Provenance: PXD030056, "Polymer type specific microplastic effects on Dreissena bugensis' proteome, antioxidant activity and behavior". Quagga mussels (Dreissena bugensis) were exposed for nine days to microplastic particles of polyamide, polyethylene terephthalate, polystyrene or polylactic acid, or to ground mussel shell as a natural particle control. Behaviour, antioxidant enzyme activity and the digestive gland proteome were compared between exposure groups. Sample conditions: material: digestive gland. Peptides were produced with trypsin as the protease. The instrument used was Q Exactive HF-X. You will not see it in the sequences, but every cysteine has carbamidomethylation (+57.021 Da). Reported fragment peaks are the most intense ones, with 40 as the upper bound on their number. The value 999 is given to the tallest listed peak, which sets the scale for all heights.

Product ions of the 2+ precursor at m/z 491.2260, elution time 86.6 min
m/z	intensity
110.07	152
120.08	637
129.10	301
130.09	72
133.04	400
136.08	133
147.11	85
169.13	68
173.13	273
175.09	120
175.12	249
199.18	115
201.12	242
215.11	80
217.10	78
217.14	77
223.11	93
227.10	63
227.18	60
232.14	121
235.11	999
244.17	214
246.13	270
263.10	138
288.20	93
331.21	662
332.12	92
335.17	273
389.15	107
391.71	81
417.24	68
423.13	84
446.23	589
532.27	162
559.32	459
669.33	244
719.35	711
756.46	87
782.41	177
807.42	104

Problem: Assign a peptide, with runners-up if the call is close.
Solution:
- DFCIDVGR	99%

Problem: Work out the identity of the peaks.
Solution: y1 (175.12) | y2 (232.14) | y3 (331.21) | y4 (446.23) | y5 (559.32) | y6 (719.35) | b2 (263.10) | b3 (423.13) | y2-NH3 (215.11) | a2 (235.11) | int. CID (389.15) | imm F (120.08) | imm C(cam) (133.04)

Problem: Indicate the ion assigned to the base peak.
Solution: The peak at m/z 235.11 is a2: the first 2 residues (DF), charge 1+, minus CO.

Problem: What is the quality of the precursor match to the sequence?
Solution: Theoretical m/z 491.2266; mass error -1.1 ppm.

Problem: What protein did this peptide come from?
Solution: Nucleoside diphosphate kinase (DPMN_116739, A0A9D4KPC5, Dreissena polymorpha), residues 109 to 116.

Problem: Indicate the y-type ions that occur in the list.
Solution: y1, y2, y3, y4, y5 and y6.